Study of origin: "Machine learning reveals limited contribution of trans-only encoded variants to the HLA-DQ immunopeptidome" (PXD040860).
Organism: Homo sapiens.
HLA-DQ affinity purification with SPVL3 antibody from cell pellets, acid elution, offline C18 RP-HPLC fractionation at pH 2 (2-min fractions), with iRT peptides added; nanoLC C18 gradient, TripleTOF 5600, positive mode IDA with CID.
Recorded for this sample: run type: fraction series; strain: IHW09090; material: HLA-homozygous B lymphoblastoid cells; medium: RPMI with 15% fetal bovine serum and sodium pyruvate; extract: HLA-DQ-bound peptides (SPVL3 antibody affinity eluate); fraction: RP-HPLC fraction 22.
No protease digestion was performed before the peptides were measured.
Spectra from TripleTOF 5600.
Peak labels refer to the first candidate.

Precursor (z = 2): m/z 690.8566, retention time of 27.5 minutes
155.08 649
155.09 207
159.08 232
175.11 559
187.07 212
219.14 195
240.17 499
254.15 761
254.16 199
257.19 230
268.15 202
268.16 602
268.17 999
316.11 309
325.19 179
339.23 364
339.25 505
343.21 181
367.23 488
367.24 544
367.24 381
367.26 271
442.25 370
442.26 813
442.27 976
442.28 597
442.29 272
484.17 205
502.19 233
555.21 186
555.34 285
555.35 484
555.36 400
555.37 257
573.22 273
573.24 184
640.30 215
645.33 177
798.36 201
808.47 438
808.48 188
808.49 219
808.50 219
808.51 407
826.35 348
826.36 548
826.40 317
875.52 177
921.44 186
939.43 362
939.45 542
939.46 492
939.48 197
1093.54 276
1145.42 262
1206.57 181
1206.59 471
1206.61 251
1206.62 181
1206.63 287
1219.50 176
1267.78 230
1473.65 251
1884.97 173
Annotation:
175.11 y2
442.26 y5
555.35 y6
808.49 y9
187.07 b2
316.11 b3
573.22 b6
826.36 b9
939.45 b10
1093.54 b12
1206.59 b13
484.17 b5-H2O
555.21 b6-H2O
921.44 b10-H2O
159.08 a2
268.17 int IPG
325.19 int APGV
367.24 int PGVI
Candidates, best first:
- GEEADAPGVIPGIVG, 99%
Modifications: none
Monoisotopic mass: 1379.6933 Da
Intensity explained: 32%
Backbone bonds with an ion: 7 of 14
From protein: CD99 antigen (CD99, P14209)
Residues whose order the peaks leave open: G1-E2, A4-A6, P7-V9, P11-G12, V14-G15